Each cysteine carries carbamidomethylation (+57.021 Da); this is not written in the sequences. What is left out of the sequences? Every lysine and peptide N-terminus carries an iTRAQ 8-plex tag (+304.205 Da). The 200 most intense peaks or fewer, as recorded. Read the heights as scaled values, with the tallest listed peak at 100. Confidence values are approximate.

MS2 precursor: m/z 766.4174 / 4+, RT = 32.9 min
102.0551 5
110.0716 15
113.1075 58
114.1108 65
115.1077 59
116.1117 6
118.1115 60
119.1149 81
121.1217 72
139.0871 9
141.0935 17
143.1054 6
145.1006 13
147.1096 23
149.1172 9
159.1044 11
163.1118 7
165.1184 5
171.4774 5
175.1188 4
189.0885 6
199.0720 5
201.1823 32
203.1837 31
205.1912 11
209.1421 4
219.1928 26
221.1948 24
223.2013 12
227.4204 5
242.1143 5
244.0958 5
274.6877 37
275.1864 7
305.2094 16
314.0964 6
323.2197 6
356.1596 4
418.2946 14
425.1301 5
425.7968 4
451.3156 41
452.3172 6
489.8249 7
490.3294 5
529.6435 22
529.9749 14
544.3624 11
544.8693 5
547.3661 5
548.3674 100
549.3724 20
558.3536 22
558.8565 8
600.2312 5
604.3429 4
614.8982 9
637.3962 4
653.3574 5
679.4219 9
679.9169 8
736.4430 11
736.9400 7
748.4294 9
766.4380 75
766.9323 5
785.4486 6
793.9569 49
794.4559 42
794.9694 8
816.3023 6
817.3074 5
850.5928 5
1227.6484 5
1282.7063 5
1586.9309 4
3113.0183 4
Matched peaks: {"451.3156": "y1", "548.3674": "y2", "274.6877": "y2++", "418.2946": "b1", "850.5928": "b2", "425.7968": "b2++", "489.8249": "b3++", "558.3536": "b4++", "614.8982": "b5++", "679.4219": "b6++", "736.4430": "b7++", "793.9569": "b8++", "529.6435": "b8+++", "785.4486": "b8-NH3++", "242.1143": "internal PGS", "102.0551": "imm(E)", "110.0716": "imm(H)", "305.2094": "cleaved tag", "113.1075": "reporter ion", "114.1108": "reporter ion", "115.1077": "reporter ion", "116.1117": "reporter ion", "118.1115": "reporter ion", "119.1149": "reporter ion", "121.1217": "reporter ion", "275.1864": "y2++ 13C", "452.3172": "y1 13C", "490.3294": "b3++ 13C", "529.9749": "b8+++ 13C", "549.3724": "y2 13C", "558.8565": "b4++ 13C", "736.9400": "b7++ 13C", "794.4559": "b8++ 13C"}
Putative IDs:
- IKQHLENDPGSNEDTDIPK (confidence 99%)
PTMs: only the fixed ones
Elemental formula: C111[13C]21H216N35[15N]3O44
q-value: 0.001
Order not fixed by the main ion series: P9-I17

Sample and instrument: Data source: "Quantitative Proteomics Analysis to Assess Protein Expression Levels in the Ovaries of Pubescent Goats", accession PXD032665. Derived from Capra hircus. Conditions of this sample: strain: Anhui white goat; material: ovary; itraq mix: prepubertal and pubertal ovaries. The sample was digested using trypsin. What were the spectra measured on? Q Exactive HF.